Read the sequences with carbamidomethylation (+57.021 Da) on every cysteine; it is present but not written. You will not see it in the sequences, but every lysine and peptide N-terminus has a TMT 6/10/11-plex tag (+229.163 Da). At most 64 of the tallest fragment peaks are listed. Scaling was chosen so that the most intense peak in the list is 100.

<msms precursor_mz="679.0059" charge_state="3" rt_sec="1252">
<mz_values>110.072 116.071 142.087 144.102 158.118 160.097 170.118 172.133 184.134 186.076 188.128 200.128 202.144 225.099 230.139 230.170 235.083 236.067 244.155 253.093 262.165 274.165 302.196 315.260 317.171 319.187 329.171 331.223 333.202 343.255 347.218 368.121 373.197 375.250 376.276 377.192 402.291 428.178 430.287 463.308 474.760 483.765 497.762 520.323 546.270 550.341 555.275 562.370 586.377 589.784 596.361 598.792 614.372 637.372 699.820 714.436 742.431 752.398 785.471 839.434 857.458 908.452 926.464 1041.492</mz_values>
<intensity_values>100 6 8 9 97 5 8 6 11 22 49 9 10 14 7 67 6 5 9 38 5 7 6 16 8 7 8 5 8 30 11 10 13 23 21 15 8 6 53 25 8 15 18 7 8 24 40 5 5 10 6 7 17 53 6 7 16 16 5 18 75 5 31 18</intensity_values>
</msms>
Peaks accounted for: 376.28 (y1 +K), 463.31 (y2 +S), 550.34 (y3 +S), 637.37 (y4 +S), 319.19 (y4^2+), 752.40 (y5 +D), 839.43 (y6 +S), 926.46 (y7 +S), 1041.49 (y8 +D), 589.78 (y9^2+ +H), 343.26 (b1 +L), 430.29 (b2 +S), 614.37 (b4 +PS), 742.43 (b5 +Q), 857.46 (b6 +D), 497.76 (b7^2+ +H), 555.28 (b8^2+ +D), 598.79 (b9^2+ +S), 699.82 (b11^2+ +SD), 908.45 (y7-18), 596.36 (b4-18), 546.27 (b8-18^2+), 315.26 (a1), 402.29 (a2), 586.38 (a4), 714.44 (a5), 225.10 (internal DH-28), 253.09 (internal DH), 368.12 (internal DHD), 428.18 (internal PSQD), 110.07 (immonium H), 230.17 (tag ion)
Call: LSPSQDHDSSDSSSK (0.99)
Mods: only the fixed ones
Chemical formula: C77[13C]8H137N21[15N]2O34
Calculated monoisotopic mass: 2033.9907 Da
Precursor mass error: +2.5 ppm
Backbone bonds with an ion: 13 of 14
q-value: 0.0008
Protein: Striated muscle-specific serine/threonine-protein kinase (Speg, Q62407)
Residues: 857-871
Neutral mass: 2033.996 Da

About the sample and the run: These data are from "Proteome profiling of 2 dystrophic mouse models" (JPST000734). Biological source: Mus musculus. The digesting enzyme was trypsin. The peptide ions were fragmented by HCD; the mass spectrometer was Q Exactive.